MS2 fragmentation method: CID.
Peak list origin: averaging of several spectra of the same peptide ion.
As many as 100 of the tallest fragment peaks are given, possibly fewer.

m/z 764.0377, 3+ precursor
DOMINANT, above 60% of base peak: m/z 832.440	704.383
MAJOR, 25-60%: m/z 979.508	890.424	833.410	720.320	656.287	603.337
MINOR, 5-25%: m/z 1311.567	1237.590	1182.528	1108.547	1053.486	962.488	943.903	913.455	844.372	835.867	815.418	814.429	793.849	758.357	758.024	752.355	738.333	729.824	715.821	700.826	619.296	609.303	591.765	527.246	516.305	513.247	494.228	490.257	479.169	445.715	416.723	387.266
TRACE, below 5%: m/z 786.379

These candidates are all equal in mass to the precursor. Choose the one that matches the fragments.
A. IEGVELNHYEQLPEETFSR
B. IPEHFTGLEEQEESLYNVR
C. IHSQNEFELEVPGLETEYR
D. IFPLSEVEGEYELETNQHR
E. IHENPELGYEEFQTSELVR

IHENPELGYEEFQTSELVR, option E.

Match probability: 0.99
Assigned peaks:
* 387.266 = y3
* 416.723 = y7^2+
* 445.715 = b8^2+
* 479.169 = int. GYEE
* 490.257 = y8^2+
* 494.228 = b4
* 516.305 = y4
* 527.246 = b9^2+
* 591.765 = b10^2+
* 603.337 = y5
* 619.296 = y10^2+
* 656.287 = b11^2+
* 700.826 = y11^2+
* 704.383 = y6
* 720.320 = b6
* 729.824 = b12^2+
* 758.024 = prec-H2O^3+
* 758.357 = prec-NH3^3+
* 793.849 = b13^2+
* 814.429 = y7-H2O
* 832.440 = y7
* 833.410 = b7
* 844.372 = b14^2+
* 890.424 = b8
* 943.903 = b16-NH3^2+
* 962.488 = y8-NH3
* 979.508 = y8
* 1053.486 = b9
* 1108.547 = y9
* 1182.528 = b10
* 1237.590 = y10
* 1311.567 = b11